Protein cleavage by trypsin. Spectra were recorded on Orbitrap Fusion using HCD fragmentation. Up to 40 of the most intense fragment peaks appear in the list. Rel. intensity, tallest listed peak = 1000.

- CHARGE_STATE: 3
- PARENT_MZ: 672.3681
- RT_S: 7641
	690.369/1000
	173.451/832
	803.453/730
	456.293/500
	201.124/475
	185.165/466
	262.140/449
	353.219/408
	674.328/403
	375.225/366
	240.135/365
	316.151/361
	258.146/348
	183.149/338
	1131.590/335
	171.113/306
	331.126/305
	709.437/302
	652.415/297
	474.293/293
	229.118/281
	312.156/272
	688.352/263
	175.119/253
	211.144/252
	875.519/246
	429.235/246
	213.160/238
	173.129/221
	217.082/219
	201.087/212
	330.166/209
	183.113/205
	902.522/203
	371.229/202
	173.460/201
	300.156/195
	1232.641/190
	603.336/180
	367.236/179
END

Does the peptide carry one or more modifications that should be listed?
No modification to report.

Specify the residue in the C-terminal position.
Residue: lysine (K).

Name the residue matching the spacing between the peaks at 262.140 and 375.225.
Here the gap is 113.085, a match for leucine or isoleucine (L/I) with its residue mass of 113.084.

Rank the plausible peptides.
AVSLIAEVTGGDVLSEVIDK [99%]

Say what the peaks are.
* 262.140 = y2 +DK
* 375.225 = y3 +I
* 474.293 = y4 +V
* 603.336 = y5 +E
* 690.369 = y6 +S
* 803.453 = y7 +L
* 902.522 = y8 +V
* 1131.590 = y11 +GGD
* 1232.641 = y12 +T
* 171.113 = b2 +AV
* 258.146 = b3 +S
* 371.229 = b4 +L
* 240.135 = b3-H2O
* 353.219 = b4-H2O
* 173.129 = int SL-CO
* 183.113 = int SL-H2O
* 185.165 = int VL-CO
* 201.087 = int AE
* 201.124 = int SL
* 213.160 = int VL
* 217.082 = int SE
* 229.118 = int EV
* 300.156 = int AEV
* 312.156 = int EVT-H2O
* 316.151 = int SEV
* 330.166 = int EVT
* 331.126 = int TGGD
* 429.235 = int VLSE